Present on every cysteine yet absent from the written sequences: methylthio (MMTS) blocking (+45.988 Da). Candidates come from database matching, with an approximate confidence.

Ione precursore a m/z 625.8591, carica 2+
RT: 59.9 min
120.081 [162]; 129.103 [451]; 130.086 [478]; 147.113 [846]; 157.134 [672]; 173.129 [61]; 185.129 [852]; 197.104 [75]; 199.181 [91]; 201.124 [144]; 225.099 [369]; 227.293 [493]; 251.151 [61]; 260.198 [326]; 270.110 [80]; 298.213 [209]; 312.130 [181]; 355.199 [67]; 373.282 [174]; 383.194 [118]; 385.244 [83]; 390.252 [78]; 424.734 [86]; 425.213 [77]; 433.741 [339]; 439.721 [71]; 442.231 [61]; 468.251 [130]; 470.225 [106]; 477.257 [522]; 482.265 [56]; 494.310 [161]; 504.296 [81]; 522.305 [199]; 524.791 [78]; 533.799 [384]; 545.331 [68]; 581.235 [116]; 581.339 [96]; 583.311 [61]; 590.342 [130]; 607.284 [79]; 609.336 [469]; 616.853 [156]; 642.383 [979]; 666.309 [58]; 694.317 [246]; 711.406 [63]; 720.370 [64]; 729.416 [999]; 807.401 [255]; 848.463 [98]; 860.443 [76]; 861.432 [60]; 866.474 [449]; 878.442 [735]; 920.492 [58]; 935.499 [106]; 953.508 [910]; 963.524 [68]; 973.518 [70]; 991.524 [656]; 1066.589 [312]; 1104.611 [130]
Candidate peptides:
  ALISHSPGDIIK (0.99)
Molecular formula: C56H95N15O17 | Monoisotopic mass: 1249.7030 Da | Precursor mass error: +0.5 ppm | Matched intensity: 86% | Bond coverage: 10 of 11 | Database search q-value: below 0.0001 | Neutral mass: 1249.704 Da | Peptide ends: one end was not made by the enzyme | Residues whose order the peaks leave open: G8-D9
What each peak is: 129.10 [y1-H2O], 130.09 [y1-NH3], 147.11 [y1], 157.13 [a2], 173.13 [IS-CO internal], 185.13 [b2], 197.10 [SH-CO internal], 201.12 [IS internal], 225.10 [SH internal], 260.20 [y2], 270.11 [PGD internal], 298.21 [b3], 312.13 [SHS internal], 373.28 [y3], 383.19 [PGDI internal], 385.24 [b4], 424.73 [y8-H2O++], 425.21 [ISHS internal], 433.74 [y8++], 439.72 [b9++], 468.25 [y9-H2O++], 477.26 [y9++], 494.31 [a5], 504.30 [b5-H2O], 522.31 [b5], 524.79 [y10-H2O++], 533.80 [y10++], 545.33 [y5], 581.34 [y11-H2O++], 590.34 [y11++], 609.34 [b6], 616.85 [prec-H2O++], 642.38 [y6], 711.41 [y7-H2O], 729.42 [y7], 848.46 [y8-H2O], 866.47 [y8], 878.44 [b9], 935.50 [y9-H2O], 953.51 [y9], 963.52 [a10], 973.52 [b10-H2O], 991.52 [b10], 1066.59 [y10], 1104.61 [b11]

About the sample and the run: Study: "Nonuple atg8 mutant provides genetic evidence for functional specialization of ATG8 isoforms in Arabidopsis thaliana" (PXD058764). Sample: Arabidopsis thaliana. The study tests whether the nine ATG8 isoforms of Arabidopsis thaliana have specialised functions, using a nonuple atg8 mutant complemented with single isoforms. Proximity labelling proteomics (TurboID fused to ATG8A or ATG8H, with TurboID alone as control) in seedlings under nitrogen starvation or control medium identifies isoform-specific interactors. Recorded for this sample: strain: Col-0; material: seedlings, 7-day-old; extract: streptavidin pull-down of biotinylated proteins, on-bead trypsin digest. Protein cleavage by trypsin. Fragmentation: HCD; instrument: Orbitrap Exploris 480.